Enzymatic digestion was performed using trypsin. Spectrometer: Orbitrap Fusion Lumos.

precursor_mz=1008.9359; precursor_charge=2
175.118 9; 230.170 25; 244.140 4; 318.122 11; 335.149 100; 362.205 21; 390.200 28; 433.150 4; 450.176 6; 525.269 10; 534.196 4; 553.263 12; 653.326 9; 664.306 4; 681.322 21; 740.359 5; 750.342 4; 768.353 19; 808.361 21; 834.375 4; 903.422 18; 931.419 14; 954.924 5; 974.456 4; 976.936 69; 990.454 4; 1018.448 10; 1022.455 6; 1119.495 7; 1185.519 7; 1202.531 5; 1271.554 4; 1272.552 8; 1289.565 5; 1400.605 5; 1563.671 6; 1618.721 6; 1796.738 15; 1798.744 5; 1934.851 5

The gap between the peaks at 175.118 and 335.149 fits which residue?
The separation is 160.031, consistent with cysteine (C) with carbamidomethylation at residue mass 160.031.

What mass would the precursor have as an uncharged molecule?
Subtract 1.00728 from the m/z and multiply the result by 2: 2015.857 Da.

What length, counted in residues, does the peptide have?
It has 14 residues.

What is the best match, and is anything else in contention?
[TMT6plex]-C[Carbamidomethyl]YQSYSTM[Oxidation]SITDC[Carbamidomethyl]R
Confidence: confident

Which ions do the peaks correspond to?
{"175.12": "y1+", "230.17": "whole tag", "318.12": "y2-NH3+", "335.15": "y2+", "362.21": "a1+", "390.20": "b1+", "433.15": "y3-NH3+", "450.18": "y3+", "525.27": "a2+", "534.20": "y4-NH3+", "553.26": "b2+", "653.33": "a3+", "664.31": "y5+", "681.32": "b3+", "740.36": "a4+", "750.34": "b4-H2O+", "768.35": "b4+", "834.38": "y7-CH4SO+", "903.42": "a5+", "931.42": "b5+", "976.94": "precursor-CH4SO++", "990.45": "a6+", "1018.45": "b6+", "1022.46": "y9-CH4SO+", "1119.50": "b7+", "1185.52": "y10-CH4SO+", "1202.53": "b8-CH4SO+", "1272.55": "y11-CH4SO+", "1289.57": "b9-CH4SO+", "1400.61": "y12-CH4SO+", "1563.67": "y13-CH4SO+", "1618.72": "b12-CH4SO+"}